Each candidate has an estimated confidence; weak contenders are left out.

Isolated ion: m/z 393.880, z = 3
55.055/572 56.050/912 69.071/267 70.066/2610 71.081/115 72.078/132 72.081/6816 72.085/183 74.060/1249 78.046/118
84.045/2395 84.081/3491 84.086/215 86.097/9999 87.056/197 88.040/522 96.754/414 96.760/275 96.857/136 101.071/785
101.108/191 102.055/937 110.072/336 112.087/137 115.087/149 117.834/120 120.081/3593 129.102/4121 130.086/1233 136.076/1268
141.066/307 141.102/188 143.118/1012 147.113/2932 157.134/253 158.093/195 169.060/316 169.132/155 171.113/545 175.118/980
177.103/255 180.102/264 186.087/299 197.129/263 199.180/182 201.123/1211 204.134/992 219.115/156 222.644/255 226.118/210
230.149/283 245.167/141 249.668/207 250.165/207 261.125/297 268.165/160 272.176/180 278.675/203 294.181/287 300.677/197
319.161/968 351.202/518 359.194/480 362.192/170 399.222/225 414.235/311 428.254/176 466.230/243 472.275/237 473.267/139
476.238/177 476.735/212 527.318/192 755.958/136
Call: TKEIVEEFGK
P(correct): 95%
Modified residues: none | Elemental formula: C53H86N12O18 | Calculated mass: 1178.6183 Da | Cleavages seen: 6 of 9 | Precursor neutral mass: 1178.618 Da
Ions assigned:
- y1, 147.113
- y1^2, 74.060
- y2, 204.134
- y3, 351.202
- b2, 230.149
- b3, 359.194
- b3^2, 180.102
- b4, 472.275
- y1-18, 129.102
- y1-17, 130.086
- V immonium, 72.081
- E-18 immonium, 84.045
- K-17 immonium, 84.081
- L/I immonium, 86.097
- K immonium, 101.108
- E immonium, 102.055
- F immonium, 120.081

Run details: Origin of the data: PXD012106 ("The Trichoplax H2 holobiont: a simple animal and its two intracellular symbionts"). The material is from Trichoplax sp. H2. Recorded for this sample: material: whole animals. Enzyme used for proteolysis: trypsin. Instrument: Q Exactive, HCD.